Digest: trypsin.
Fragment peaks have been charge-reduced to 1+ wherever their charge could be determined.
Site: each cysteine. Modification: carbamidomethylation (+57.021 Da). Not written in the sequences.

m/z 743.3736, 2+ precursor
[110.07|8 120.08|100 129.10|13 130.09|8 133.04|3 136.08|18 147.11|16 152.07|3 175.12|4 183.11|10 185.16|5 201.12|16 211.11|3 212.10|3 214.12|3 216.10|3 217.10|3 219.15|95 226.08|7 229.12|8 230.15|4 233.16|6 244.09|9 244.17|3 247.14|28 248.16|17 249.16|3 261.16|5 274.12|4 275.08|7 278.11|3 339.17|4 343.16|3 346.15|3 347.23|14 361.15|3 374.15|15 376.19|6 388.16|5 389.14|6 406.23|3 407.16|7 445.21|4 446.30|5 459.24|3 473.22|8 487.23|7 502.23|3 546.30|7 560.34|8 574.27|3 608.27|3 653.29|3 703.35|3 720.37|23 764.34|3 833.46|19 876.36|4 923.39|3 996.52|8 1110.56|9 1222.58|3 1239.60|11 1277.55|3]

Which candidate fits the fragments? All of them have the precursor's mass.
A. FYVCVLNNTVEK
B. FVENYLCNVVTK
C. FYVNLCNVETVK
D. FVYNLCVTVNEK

It is B, FVENYLCNVVTK. Matching the b and y ions to the spectrum gives 1 for A, 13 for B, 2 for C and 3 for D.

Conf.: 0.99
Assignments: y1 147.11; y2 248.16; y3 347.23; y4 446.30; y5 560.34; y6 720.37; y7 833.46; y8 996.52; y9 1110.56; y10 1239.60; b2 247.14; b3 376.19; b5 653.29; y1-H2O 129.10; y1-NH3 130.09; y2-H2O 230.15; y6-NH3 703.35; y10-NH3 1222.58; a2 219.15; internal-VT-H2O 183.11; internal-VT 201.12; internal-VE-H2O 211.11; internal-NV 214.12; internal-EN-CO 216.10; internal-EN-H2O 226.08; internal-VE 229.12; internal-EN 244.09; internal-LC 274.12; internal-CN 275.08; internal-NY 278.11; internal-VEN 343.16; internal-CNV 374.15; internal-LCN 388.16; internal-ENY-H2O 389.14; internal-ENY 407.16; internal-CNVV 473.22; internal-LCNV 487.23; immonium F 120.08; immonium C(cam) 133.04; immonium Y 136.08